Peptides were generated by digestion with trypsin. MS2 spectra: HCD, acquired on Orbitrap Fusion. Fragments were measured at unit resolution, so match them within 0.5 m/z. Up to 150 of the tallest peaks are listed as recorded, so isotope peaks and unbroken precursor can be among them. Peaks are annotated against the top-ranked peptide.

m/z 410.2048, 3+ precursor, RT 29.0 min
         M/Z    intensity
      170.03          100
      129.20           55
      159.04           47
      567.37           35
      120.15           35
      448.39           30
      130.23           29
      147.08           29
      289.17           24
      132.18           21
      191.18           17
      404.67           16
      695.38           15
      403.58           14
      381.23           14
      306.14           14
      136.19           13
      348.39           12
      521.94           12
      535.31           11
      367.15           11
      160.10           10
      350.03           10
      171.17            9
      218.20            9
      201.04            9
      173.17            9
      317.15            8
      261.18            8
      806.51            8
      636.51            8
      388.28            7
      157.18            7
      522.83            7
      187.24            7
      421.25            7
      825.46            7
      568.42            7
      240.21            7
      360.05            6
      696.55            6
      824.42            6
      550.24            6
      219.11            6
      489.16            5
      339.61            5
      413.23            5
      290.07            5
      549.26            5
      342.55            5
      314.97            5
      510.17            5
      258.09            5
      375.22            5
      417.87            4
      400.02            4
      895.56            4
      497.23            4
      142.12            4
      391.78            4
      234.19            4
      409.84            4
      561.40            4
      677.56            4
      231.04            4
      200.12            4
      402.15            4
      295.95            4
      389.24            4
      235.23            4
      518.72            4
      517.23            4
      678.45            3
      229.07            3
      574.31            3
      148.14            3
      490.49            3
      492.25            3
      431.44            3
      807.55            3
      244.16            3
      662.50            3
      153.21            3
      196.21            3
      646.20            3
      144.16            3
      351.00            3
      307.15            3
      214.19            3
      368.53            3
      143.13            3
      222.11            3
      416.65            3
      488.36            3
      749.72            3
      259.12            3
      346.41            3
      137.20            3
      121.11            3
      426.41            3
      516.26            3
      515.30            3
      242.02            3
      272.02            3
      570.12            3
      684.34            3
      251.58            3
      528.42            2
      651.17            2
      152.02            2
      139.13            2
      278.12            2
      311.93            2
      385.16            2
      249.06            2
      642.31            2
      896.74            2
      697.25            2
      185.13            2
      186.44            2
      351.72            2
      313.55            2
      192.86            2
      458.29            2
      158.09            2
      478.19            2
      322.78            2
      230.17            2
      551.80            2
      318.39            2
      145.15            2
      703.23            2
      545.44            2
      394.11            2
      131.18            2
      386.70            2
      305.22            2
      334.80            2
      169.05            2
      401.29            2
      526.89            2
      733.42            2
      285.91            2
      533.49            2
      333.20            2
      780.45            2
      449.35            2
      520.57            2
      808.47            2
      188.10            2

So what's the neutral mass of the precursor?
1227.593 Da, which is the difference m/z − 1.00728 multiplied by 3.

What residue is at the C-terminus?
The residue is lysine (K).

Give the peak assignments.
147.08 -> y1 +K, 218.20 -> y2 +A, 381.23 -> y3 +Y, 191.18 -> y3++, 567.37 -> y5 +GE, 695.38 -> y6 +K, 348.39 -> y6++, 824.42 -> y7 +E, 895.56 -> y8 +A, 448.39 -> y8++, 521.94 -> y9++ +F, 129.20 -> y1-H2O, 201.04 -> y2-NH3, 306.14 -> a2, 120.15 -> immonium F, 136.19 -> immonium Y, 159.04 -> immonium W, 568.42 -> y5 isotope, 696.55 -> y6 isotope, 896.74 -> y8 isotope

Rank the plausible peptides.
WFAEKGEYAK
Match confidence: confident
Next best: none

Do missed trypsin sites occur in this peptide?
1 in total, after K5.

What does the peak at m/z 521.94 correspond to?
You are looking at y9++ at m/z 521.94, which corresponds to the last 9 residues (FAEKGEYAK), charge 2+.